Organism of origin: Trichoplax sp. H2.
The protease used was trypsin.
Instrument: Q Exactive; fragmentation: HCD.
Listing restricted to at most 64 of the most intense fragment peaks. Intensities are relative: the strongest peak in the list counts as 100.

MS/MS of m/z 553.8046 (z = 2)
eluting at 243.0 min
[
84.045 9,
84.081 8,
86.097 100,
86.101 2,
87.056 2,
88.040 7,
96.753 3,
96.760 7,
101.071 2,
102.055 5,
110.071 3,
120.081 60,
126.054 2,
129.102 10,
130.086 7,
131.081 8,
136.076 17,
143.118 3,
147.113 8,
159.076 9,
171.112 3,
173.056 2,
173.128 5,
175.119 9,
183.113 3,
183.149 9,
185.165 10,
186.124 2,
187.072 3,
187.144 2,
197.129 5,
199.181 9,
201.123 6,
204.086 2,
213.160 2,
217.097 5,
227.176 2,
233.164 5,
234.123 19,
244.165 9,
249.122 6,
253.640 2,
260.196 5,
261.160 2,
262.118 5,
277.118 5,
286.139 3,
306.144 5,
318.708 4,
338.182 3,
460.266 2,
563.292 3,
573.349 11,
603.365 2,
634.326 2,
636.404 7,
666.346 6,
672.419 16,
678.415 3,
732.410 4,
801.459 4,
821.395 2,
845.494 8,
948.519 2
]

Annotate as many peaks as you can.
175.12 [y1], 460.27 [y3], 573.35 [y4], 672.42 [y5], 801.46 [y6], 948.52 [y7], 159.08 [b2], 306.14 [b3], 131.08 [a2], 185.17 [int(VI-CO)], 213.16 [int(VI)], 249.12 [int(FE-CO)], 277.12 [int(FE)], 84.05 [imm(E-H2O)], 86.10 [imm(L/I)], 102.06 [imm(E)], 120.08 [imm(F)]

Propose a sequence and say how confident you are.
SAFEVIVWR (prob. 99%)

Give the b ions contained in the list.
b2 and b3.

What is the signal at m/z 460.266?
Peak m/z 460.266 -> y3: the last 3 residues (VWR), charge 1+.

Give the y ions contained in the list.
y1, y3, y4, y5, y6 and y7.

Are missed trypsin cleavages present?
No site was missed.